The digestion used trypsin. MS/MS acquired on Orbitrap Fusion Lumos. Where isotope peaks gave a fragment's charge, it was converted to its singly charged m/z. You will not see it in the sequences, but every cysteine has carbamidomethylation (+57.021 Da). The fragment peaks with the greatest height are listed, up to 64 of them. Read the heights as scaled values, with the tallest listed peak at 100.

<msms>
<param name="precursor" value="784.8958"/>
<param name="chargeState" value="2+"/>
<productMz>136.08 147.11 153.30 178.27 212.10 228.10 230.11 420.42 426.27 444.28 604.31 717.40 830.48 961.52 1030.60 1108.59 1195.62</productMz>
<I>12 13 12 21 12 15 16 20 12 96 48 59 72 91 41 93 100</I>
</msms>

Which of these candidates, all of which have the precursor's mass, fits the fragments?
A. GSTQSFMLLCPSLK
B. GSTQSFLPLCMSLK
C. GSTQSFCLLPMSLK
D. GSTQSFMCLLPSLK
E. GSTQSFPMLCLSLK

It's A: GSTQSFMLLCPSLK.

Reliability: 0.99
Assignments: 147.11 [y1]; 444.28 [y4]; 604.31 [y5]; 717.40 [y6]; 830.48 [y7]; 961.52 [y8]; 1108.59 [y9]; 1195.62 [y10]; 426.27 [y4-H2O]; 228.10 [b3-H2O]; 212.10 [int(TQ-H2O)]; 230.11 [int(TQ)]